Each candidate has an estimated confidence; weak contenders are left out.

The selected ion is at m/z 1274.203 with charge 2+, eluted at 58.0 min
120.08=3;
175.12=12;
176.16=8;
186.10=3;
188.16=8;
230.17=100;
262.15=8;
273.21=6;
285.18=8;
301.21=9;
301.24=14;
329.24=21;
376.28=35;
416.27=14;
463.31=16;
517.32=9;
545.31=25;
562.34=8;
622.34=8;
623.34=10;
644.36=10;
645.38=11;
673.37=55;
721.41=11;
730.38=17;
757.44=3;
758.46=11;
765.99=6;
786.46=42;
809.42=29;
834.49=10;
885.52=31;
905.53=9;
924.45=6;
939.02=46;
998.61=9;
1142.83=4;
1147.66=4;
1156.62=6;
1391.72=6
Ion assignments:
230.17	tag ion
301.24	a1
329.24	b1
376.28	y1
416.27	b2
463.31	y2
517.32	a3
545.31	b3
623.34	y3
645.38	a4
673.37	b4
758.46	a5
786.46	b5
809.42	y4
885.52	b6
924.45	y5
998.61	b7
1391.72	y10
Peptide candidates:
1. [TMT6plex]-VSEQIVIGTPGTVLDWC[Carbamidomethyl]SK[TMT6plex] [very high]
Mods: a TMT 6/10/11-plex tag on the N-terminus, carbamidomethylation on C17 and a TMT 6/10/11-plex tag on K19
Elemental formula: C108[13C]8H189N25[15N]2O34S
Share of listed intensity explained: 68%
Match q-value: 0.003
Observed mass: 2546.391 Da

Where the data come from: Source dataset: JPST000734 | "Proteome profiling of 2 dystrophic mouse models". Sample organism: Mus musculus. Conditions of this sample: strain: C57BL/6 background; material: tibialis anterior muscle; health: mixed: healthy and Duchenne muscular dystrophy models; time: 16 weeks of age; multiplexed genotypes: wild type, mdx, mdx52 (3 mice each); fraction: IEF fraction 37. The proteins were cleaved with trypsin. The instrument in this experiment was Q Exactive; ions were fragmented by HCD.